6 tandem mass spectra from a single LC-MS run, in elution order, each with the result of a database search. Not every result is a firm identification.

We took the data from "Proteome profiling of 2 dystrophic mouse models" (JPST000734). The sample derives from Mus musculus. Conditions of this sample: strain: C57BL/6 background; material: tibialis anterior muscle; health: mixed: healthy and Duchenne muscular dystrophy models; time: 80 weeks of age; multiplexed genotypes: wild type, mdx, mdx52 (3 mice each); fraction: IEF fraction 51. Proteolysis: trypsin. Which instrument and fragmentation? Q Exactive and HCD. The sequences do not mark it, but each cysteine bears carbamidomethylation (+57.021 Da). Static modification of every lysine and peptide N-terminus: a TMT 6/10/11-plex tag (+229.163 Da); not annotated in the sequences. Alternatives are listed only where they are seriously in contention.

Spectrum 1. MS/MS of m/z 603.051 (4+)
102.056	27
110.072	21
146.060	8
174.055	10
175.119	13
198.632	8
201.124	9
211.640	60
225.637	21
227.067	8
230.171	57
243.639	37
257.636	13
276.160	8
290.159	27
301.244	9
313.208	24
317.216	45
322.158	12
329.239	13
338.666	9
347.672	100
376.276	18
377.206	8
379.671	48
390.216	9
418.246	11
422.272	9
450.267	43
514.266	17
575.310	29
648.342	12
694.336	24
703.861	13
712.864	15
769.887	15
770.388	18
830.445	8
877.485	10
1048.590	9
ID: M[+15.9949]HEDINEEW[+31.9898]ISDKTR [85%] / anything else [15%]
Formula: C96[13C]8H163N25[15N]2O36S; Calculated mass: 2408.1684 Da; Protein match: NADH-ubiquinone oxidoreductase 75 kDa subunit, mitochondrial (Ndufs1, Q91VD9)
Annotated peaks: 175.119 (y1), 317.216 (y3(2+)), 418.246 (y5(2+)), 648.342 (y8(2+)), 712.864 (y9(2+)), 769.887 (y10(2+)), 377.206 (b1), 514.266 (b2), 257.636 (b2(2+)), 322.158 (b3(2+)), 379.671 (b4(2+)), 575.310 (y7-17(2+)), 703.861 (y9-18(2+)), 450.267 (b2-64), 694.336 (b4-64), 102.056 (immonium E), 110.072 (immonium H), 230.171 (cleaved tag), 770.388 (y10(2+) isotope)

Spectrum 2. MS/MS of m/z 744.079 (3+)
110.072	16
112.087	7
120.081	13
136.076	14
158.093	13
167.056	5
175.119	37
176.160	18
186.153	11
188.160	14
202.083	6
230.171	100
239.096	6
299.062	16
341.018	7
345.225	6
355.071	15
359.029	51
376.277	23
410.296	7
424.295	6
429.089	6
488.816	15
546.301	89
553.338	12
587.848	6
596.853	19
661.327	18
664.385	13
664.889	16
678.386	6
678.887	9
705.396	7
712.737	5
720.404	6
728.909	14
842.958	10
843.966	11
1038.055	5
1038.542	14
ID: FKIEESYTLN[+0.9840]SNLGR [98%]
Formula: C94[13C]8H162N22[15N]2O31; Calculated mass: 2229.2047 Da; Protein match: Leukocyte elastase inhibitor A (Serpinb1a, Q9D154)
Annotated peaks: 175.119 (y1), 345.225 (y3), 546.301 (y5), 661.327 (y6), 424.295 (b3(2+)), 488.816 (b4(2+)), 553.338 (b5(2+)), 596.853 (b6(2+)), 678.386 (b7(2+)), 728.909 (b8(2+)), 842.958 (b10(2+)), 158.093 (y1-17), 587.848 (b6-18(2+)), 202.083 (int. SN), 112.087 (immonium R-17), 120.081 (immonium F), 136.076 (immonium Y), 230.171 (cleaved tag), 678.887 (b7(2+) isotope)

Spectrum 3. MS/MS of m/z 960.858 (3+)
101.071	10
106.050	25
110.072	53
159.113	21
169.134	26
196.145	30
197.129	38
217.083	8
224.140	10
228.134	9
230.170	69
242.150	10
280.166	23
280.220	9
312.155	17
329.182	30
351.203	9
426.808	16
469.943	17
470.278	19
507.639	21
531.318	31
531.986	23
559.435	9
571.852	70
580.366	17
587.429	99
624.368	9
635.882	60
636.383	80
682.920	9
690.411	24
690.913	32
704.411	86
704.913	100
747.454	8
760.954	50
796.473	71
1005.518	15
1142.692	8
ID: KPPVFDQHLAPVTASEGDSVQLS [90%]
Formula: C123[13C]8H208N30[15N]2O40; Calculated mass: 2879.5435 Da; Protein match: Titin (Ttn, A2ASS6)
Annotated peaks: 106.050 (y1), 587.429 (b1), 1142.692 (b6), 571.852 (b6(2+)), 635.882 (b7(2+)), 704.411 (b8(2+)), 760.954 (b9(2+)), 796.473 (b10(2+)), 329.182 (y3-18), 559.435 (a1), 169.134 (int. PV-28), 197.129 (int. PV), 217.083 (int. SE), 228.134 (int. VQ), 242.150 (int. QL), 101.071 (immonium Q), 110.072 (immonium H), 230.170 (cleaved tag), 636.383 (b7(2+) isotope), 704.913 (b8(2+) isotope)

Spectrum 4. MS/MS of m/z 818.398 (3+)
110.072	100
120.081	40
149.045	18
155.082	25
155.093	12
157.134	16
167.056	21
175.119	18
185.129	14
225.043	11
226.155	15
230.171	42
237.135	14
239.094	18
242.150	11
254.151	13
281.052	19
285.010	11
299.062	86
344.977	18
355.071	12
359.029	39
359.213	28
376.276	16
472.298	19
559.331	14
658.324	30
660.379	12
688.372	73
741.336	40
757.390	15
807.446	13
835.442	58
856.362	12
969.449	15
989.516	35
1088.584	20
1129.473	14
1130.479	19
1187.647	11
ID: EISEFPGVVHCLDFQQM[+31.9898]R [85%] / anything else [15%]
Formula: C104[13C]4H166N27[15N]O33S2; Calculated mass: 2452.1718 Da; Protein match: Nebulin (Neb, A0A571BF58)
Annotated peaks: 175.119 (y1), 741.336 (y5), 856.362 (y6), 969.449 (y7), 1129.473 (y8), 359.213 (b1), 472.298 (b2), 559.331 (b3), 688.372 (b4), 835.442 (b5), 989.516 (b7), 1088.584 (b8), 1187.647 (b9), 660.379 (a4), 807.446 (a5), 155.082 (int. PG), 237.135 (int. VH), 254.151 (int. PGV), 110.072 (immonium H), 120.081 (immonium F), 230.171 (cleaved tag), 1130.479 (y8 isotope)

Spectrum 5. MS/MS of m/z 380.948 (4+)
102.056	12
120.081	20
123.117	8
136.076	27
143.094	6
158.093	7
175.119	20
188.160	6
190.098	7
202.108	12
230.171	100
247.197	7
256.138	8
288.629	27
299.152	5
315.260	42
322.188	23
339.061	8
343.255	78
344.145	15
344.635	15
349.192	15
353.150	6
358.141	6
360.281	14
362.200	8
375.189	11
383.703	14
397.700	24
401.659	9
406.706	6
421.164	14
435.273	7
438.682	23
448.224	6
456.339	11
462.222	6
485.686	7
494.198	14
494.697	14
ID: LIEGNEYIFR with a calcium ion in place of two protons (+37.947 Da); the site is not settled [45%] / LLEGNEYIFR with a calcium ion in place of two protons (+37.947 Da); the site is not settled [45%]
The I/L forms fit the peaks equally well.
Annotated peaks, taking the likeliest candidate: 175.119 (y1), 322.188 (y2), 435.273 (y3), 343.255 (b1), 456.339 (b2), 158.093 (y1-17), 315.260 (a1), 339.061 (int. GNE[+37.9469]), 102.056 (immonium E), 120.081 (immonium F), 136.076 (immonium Y), 230.171 (cleaved tag)

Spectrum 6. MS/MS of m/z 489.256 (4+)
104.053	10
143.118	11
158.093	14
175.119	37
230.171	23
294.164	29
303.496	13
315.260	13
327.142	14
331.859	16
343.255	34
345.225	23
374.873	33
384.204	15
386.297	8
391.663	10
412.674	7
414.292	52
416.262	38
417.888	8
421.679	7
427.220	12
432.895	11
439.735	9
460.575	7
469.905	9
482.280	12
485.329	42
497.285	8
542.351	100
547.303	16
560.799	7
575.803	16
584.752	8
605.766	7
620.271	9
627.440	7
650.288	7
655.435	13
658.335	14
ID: LAAGLAGSLEEQMAGLR plus a calcium ion in place of two protons (+37.947 Da), site not determined [90%]
Protein match: Alpha-actinin-3 (Actn3, O88990)
Annotated peaks: 175.119 (y1), 345.225 (y3), 416.262 (y4), 547.303 (y5), 421.679 (y7(2+)), 650.288 (y12(2+)), 343.255 (b1), 414.292 (b2), 485.329 (b3), 542.351 (b4), 655.435 (b5), 158.093 (y1-17), 658.335 (y6-17), 412.674 (y7-18(2+)), 605.766 (y11-18(2+)), 315.260 (a1), 386.297 (a2), 627.440 (a5), 104.053 (immonium M), 230.171 (cleaved tag)